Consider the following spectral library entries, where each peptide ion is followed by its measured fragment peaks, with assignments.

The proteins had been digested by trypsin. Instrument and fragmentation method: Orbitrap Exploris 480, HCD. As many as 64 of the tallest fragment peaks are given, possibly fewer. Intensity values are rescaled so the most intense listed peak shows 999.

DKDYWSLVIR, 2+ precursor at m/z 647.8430
(120.081, 748)
(129.102, 999)
(130.065, 96)
(130.086, 150)
(136.076, 921) = Y immonium
(143.118, 180)
(147.113, 249)
(155.082, 97)
(159.077, 89)
(159.092, 287) = W immonium
(171.114, 88)
(173.092, 343)
(173.128, 480)
(175.119, 506) = y1
(183.114, 90)
(185.165, 99)
(199.180, 302)
(201.087, 815)
(201.124, 685)
(209.091, 155)
(215.139, 110)
(226.119, 223) = b2-H2O
(227.176, 186)
(228.988, 127)
(229.118, 115)
(233.164, 102)
(234.122, 125)
(244.130, 164) = b2
(245.129, 87)
(249.159, 130)
(254.151, 97)
(262.152, 123)
(265.117, 98)
(288.205, 92) = y2
(314.171, 379)
(333.191, 95)
(341.141, 87)
(359.156, 211) = b3
(504.193, 113)
(538.297, 127)
(587.387, 293) = y5
(609.335, 319)
(636.339, 90)
(637.349, 116)
(640.341, 121)
(723.380, 284)
(724.384, 311)
(738.377, 557)
(773.465, 431) = y6
(822.447, 172)
(823.449, 264)
(869.417, 984)
(893.477, 105)
(894.489, 219)
(907.502, 89)
(936.531, 352) = y7
(982.501, 763)
(994.537, 150)
(995.534, 432)
(1034.519, 106)
(1051.556, 545) = y8
(1053.585, 94)
(1094.602, 136)
(1095.593, 260)
Chance of being right: 0.99